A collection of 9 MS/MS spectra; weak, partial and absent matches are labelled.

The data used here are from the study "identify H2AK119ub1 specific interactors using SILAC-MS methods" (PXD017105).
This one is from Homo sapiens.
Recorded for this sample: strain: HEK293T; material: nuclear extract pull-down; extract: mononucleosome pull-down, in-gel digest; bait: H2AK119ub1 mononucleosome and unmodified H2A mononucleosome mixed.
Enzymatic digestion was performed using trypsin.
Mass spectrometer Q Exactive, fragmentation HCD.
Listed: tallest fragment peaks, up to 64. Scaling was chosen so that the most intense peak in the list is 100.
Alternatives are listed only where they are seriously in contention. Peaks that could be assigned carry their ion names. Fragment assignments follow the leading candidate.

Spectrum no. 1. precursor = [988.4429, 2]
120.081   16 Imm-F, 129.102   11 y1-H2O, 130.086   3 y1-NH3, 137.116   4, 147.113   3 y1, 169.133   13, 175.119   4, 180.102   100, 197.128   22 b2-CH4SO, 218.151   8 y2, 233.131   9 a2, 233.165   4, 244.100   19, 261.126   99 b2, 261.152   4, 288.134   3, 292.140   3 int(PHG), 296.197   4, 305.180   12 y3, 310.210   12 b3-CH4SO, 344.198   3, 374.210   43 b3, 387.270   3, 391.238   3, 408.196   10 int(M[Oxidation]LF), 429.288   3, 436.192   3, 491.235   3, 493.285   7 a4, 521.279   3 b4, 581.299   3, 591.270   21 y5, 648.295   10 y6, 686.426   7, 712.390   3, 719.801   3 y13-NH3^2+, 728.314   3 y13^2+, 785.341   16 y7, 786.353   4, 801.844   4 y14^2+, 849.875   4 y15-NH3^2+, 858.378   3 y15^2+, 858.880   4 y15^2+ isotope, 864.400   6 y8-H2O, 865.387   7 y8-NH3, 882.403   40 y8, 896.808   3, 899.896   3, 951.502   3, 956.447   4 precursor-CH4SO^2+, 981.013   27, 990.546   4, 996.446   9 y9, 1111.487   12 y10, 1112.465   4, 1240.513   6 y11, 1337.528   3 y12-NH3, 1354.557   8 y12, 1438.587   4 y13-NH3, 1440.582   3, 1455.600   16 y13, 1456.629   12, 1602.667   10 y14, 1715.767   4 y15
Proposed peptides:
  IM[Oxidation]LFTNEDNPHGND[Carbamidomethyl]SAK (possible)
  IM[Oxidation]LFTNEDNPH[Carbamidomethyl]GNDSAK (unlikely)

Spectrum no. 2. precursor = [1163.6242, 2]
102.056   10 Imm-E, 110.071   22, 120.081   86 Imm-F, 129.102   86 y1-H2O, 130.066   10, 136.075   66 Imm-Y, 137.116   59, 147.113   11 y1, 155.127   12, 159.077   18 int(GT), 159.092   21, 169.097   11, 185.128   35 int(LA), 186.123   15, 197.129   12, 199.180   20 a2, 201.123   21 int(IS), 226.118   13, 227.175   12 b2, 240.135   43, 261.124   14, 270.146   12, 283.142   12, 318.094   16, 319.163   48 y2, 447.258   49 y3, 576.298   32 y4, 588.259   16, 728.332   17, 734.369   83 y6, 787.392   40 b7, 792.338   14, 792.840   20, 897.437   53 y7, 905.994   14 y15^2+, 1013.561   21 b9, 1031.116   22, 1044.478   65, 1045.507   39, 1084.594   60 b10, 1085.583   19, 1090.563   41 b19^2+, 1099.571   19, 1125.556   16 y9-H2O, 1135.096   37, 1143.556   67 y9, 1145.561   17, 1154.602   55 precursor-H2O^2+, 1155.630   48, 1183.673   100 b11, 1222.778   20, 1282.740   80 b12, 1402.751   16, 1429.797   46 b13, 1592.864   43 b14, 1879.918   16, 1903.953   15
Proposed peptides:
  IISSDRDLLAVVFYGTEKD[Carbamidomethyl]K (unlikely)

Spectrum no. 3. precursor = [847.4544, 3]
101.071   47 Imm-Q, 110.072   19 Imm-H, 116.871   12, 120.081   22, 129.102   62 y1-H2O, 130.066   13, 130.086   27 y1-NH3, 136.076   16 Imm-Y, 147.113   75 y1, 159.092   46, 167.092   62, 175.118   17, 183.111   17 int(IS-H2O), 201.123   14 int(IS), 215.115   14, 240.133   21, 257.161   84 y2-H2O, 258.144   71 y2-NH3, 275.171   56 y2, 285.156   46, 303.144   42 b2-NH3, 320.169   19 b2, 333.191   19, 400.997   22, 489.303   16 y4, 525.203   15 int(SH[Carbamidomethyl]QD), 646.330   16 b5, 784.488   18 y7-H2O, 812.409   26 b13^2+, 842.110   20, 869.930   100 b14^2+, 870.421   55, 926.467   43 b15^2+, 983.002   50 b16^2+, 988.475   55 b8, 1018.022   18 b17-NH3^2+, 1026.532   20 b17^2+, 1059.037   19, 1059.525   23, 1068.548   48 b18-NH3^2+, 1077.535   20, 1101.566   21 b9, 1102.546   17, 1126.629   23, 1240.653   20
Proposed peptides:
  YRPQTLNDLISH[Carbamidomethyl]QDILSTIQK (possible)
  YRPQTLNDLISHQD[Carbamidomethyl]ILSTIQK (unlikely)

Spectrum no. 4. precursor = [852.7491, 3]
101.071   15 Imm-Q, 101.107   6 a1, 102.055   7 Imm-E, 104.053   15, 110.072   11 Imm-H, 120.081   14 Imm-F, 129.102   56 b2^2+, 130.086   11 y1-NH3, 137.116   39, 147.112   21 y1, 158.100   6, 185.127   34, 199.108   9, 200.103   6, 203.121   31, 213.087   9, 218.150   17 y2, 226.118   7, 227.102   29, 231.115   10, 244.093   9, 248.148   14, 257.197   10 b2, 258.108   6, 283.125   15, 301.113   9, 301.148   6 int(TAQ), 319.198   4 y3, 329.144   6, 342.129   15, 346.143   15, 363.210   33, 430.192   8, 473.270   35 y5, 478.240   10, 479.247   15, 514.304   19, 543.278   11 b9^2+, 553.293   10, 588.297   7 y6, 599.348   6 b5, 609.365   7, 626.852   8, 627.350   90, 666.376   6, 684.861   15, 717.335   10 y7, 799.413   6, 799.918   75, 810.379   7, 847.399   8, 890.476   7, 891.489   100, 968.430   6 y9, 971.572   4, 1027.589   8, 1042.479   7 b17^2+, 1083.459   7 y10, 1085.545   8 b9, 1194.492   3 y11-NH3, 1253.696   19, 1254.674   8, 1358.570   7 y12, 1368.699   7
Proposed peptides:
  KKDQVTAQE[Carbamidomethyl]IFQDNHEDGPTAK (likely)

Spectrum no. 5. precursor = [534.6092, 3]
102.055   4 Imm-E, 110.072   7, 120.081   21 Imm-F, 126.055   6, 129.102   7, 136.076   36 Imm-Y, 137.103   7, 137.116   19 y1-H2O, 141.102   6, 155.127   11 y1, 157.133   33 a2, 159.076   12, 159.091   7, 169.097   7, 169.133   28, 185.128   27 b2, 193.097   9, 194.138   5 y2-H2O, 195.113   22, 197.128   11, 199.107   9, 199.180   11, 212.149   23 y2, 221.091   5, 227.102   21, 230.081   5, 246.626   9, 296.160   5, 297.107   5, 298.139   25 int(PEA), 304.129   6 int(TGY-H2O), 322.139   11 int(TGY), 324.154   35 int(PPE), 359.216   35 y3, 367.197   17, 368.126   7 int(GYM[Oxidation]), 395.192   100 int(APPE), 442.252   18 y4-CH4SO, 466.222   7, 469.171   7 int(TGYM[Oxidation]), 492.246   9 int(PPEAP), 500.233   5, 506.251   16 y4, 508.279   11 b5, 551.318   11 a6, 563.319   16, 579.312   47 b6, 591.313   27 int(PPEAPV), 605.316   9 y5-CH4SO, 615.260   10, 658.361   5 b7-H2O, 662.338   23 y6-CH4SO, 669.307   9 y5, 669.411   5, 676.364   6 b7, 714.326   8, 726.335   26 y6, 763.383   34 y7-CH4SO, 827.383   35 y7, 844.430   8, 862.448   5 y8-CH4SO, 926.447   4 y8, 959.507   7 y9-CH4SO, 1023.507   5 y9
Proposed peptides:
  IAPPEAPVTGYM[Oxidation]FGK[Label:13C(6)15N(2)] (confident)

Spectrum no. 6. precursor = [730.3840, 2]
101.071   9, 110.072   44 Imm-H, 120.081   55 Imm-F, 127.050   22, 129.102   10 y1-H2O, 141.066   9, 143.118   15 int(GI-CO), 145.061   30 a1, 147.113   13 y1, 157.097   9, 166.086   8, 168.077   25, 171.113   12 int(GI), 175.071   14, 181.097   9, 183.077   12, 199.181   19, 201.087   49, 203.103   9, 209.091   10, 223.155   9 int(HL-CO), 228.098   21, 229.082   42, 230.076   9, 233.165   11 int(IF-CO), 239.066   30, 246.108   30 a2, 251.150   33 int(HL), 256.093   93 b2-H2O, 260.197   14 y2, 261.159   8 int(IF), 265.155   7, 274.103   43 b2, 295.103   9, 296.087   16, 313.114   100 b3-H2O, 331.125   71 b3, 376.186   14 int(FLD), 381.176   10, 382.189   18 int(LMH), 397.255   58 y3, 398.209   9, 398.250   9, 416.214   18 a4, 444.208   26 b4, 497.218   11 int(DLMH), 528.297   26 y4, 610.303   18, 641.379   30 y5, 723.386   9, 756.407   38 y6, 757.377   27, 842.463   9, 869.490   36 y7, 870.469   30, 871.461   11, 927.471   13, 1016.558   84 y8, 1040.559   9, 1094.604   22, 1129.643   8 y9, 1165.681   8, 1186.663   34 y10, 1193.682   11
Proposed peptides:
  D[Carbamidomethyl]TGIFLDLMHLK (possible)
  [Carbamidomethyl]-DTGIFLDLMHLK (unlikely)

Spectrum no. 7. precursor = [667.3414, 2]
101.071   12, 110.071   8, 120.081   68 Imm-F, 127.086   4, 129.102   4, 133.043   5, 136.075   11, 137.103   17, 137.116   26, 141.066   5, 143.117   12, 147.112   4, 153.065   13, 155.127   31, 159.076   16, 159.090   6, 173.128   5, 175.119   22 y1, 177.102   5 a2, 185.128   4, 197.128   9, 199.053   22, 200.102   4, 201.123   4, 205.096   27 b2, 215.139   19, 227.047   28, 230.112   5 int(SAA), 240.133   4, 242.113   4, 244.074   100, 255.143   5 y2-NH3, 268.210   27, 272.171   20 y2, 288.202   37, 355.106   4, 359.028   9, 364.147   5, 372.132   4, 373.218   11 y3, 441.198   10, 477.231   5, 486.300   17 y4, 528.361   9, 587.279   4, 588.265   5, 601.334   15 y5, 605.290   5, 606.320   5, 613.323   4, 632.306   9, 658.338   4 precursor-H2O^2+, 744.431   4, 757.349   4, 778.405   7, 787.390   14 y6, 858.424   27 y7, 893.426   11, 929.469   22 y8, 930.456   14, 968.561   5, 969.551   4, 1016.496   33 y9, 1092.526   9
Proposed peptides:
  FGLSAAE[Carbamidomethyl]DITPR (likely)
  FGLSAAED[Carbamidomethyl]ITPR (unlikely)

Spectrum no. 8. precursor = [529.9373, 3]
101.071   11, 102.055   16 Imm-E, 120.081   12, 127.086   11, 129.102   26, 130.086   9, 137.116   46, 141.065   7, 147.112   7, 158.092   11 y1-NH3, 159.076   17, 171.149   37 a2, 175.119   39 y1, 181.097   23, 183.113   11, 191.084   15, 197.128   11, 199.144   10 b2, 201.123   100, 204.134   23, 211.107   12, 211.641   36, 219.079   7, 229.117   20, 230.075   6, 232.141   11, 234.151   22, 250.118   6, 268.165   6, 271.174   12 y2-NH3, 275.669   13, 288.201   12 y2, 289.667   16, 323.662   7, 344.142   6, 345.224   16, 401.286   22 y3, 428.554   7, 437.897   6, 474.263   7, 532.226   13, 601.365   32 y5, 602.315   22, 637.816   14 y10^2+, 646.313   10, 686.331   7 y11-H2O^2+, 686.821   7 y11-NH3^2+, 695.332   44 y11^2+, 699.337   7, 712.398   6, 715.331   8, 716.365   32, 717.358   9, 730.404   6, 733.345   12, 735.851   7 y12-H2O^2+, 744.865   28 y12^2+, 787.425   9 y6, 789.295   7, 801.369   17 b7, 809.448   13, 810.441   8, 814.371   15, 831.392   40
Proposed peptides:
  VVDRDSEE[Carbamidomethyl]AEIIR (possible)
  VVDRDSE[Carbamidomethyl]EAEIIR (unlikely)
  VVDRD[Carbamidomethyl]SEEAEIIR (unlikely)

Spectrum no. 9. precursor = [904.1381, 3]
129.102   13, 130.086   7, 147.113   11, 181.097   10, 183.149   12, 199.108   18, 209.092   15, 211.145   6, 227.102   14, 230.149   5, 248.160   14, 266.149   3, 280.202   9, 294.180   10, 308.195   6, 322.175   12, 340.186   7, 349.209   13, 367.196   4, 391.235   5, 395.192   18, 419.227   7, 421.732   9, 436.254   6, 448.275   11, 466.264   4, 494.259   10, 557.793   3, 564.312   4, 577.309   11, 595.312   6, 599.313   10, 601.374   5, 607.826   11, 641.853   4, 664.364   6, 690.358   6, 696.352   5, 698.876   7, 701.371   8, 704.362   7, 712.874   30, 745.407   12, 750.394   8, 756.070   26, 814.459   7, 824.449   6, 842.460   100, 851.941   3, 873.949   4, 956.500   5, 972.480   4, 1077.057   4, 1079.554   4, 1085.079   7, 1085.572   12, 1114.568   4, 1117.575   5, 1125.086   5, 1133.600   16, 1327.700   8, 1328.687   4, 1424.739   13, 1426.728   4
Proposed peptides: no reliable match